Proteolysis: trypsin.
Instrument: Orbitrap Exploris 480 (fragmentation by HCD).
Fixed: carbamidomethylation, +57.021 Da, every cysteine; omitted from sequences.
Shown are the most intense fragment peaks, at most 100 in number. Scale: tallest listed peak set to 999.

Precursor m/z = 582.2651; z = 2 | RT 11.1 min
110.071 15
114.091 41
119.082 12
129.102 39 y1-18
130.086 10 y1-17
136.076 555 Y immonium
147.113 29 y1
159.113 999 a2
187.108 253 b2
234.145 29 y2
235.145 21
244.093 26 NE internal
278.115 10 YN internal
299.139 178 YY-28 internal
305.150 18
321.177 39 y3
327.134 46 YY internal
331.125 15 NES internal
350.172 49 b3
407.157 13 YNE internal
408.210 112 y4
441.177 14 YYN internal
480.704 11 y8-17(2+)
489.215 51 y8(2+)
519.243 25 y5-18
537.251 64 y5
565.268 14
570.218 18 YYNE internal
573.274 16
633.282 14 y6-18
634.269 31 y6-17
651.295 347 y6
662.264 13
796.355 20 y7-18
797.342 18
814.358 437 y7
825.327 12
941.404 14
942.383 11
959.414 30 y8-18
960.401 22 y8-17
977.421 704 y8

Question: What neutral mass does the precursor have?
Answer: Using (m/z − 1.00728) × 2, the mass is 1162.516 Da.

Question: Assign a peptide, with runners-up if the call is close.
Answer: SVYYNESSSK
Match probability: 99%